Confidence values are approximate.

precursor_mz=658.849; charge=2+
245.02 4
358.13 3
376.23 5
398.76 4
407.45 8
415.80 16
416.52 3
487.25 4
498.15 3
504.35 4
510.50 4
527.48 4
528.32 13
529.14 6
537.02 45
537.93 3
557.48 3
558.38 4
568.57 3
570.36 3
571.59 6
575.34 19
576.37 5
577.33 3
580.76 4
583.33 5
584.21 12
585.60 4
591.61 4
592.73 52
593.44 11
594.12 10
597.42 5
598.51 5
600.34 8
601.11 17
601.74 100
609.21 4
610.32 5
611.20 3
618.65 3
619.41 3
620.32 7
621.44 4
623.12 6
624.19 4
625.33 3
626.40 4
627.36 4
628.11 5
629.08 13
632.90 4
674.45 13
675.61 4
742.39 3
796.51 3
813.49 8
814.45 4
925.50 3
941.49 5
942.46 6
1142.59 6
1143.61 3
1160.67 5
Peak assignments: 245.02 [b2], 376.23 [y3], 415.80 [y7 2+], 504.35 [y4], 537.02 [y9 2+], 558.38 [y5-NH3], 575.34 [y5], 576.37 [y5 13C], 601.74 [y10 2+], 626.40 [b5-NH3], 674.45 [y6], 675.61 [y6 13C], 742.39 [b6], 941.49 [b8], 1142.59 [b10], 1143.61 [b10 13C]
Possible identities:
- DELERVAKSNR (firm, 99%)
Chemical formula: C53H93N19O20
Observed mass: 1315.683 Da

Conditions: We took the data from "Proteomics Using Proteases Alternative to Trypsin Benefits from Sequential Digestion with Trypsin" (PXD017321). Source organism: Schizosaccharomyces pombe OY26. Sample details: strain: oy26; material: whole cell lysate; extract: in-gel digest with AspN. Proteins were digested with Asp-N. Spectra from LTQ Orbitrap Elite, fragmentation method CID. The fragment scans are low resolution (about ±0.5 m/z).